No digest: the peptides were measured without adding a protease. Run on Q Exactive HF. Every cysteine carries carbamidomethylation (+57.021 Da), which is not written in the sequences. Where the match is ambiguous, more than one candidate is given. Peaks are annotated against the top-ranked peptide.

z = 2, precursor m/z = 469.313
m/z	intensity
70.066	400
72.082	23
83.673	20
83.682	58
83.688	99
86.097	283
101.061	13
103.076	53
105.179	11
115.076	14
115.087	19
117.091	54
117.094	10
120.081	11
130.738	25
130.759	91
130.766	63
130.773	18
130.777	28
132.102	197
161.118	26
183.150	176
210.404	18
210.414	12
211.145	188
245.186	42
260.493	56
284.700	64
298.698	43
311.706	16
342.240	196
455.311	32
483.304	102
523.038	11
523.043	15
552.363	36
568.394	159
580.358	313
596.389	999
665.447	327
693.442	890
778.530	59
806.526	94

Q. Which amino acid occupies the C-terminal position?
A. Leucine or isoleucine, L/I.

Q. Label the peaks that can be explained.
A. 70.066 imm(P), 86.097 imm(L/I), 115.087 a2, 132.102 y1, 183.150 int. LP-28, 211.145 int. LP, 245.186 y2, 298.698 b6^2, 342.240 y3, 455.311 a5, 483.304 b5, 568.394 a6, 596.389 b6, 665.447 a7, 693.442 b7, 778.530 a8, 806.526 b8

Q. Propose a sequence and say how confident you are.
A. AARALLPLL
Confidence in the match: 99%

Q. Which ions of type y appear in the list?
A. y1, y2 and y3.